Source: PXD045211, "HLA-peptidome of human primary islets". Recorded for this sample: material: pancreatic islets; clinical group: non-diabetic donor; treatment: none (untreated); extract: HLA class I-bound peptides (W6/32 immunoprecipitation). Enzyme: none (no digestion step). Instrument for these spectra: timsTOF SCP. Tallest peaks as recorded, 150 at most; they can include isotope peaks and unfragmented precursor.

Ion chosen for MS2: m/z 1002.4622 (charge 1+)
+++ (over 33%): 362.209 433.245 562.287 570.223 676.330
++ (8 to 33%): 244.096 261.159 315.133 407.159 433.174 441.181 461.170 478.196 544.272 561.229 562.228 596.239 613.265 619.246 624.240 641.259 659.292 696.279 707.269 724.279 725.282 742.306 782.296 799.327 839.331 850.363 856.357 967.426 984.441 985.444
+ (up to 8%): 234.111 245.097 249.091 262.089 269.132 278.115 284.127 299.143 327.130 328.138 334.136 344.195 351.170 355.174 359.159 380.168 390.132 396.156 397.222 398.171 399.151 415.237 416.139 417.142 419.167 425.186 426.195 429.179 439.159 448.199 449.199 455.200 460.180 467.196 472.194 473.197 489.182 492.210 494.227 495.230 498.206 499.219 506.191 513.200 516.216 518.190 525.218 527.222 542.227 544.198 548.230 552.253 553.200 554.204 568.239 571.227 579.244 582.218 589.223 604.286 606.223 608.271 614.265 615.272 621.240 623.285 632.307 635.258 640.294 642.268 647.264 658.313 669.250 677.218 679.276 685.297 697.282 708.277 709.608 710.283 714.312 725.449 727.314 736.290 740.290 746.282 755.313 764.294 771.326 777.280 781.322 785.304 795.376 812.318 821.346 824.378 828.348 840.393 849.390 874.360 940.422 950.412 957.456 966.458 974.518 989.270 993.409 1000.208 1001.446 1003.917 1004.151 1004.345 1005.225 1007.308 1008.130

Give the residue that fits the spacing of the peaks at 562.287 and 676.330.
The match is asparagine (N): gap 114.043, residue mass 114.043.

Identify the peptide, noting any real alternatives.
YYNEATGGK
Match confidence: firm

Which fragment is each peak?
261.16 [y3]; 362.21 [y4]; 433.25 [y5]; 562.29 [y6]; 676.33 [y7]; 327.13 [b2]; 441.18 [b3]; 570.22 [b4]; 641.26 [b5]; 742.31 [b6]; 799.33 [b7]; 856.36 [b8]; 344.20 [y4-H2O]; 415.24 [y5-H2O]; 544.27 [y6-H2O]; 658.31 [y7-H2O]; 659.29 [y7-NH3]; 553.20 [b4-NH3]; 624.24 [b5-NH3]; 781.32 [b7-H2O]; 782.30 [b7-NH3]; 839.33 [b8-NH3]; 299.14 [a2]; 542.23 [a4]; 613.27 [a5]; 714.31 [a6]; 771.33 [a7]; 828.35 [a8]; 984.44 [precursor-H2O]; 244.10 [internal-NE]; 278.12 [internal-YN]; 315.13 [internal-NEA]; 359.16 [internal-EATG]; 407.16 [internal-YNE]; 478.20 [internal-YNEA]; 571.23 [b4 13C]; 614.27 [a5 13C]; 642.27 [b5 13C]; 985.44 [precursor-H2O 13C]

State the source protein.
Tubulin beta-4B chain (TUBB4B, P68371), residues 50 to 58; it is shared, with other genes numbering 1.

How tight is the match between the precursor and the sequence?
The computed m/z is 1002.4527; the error is therefore +9.5 ppm.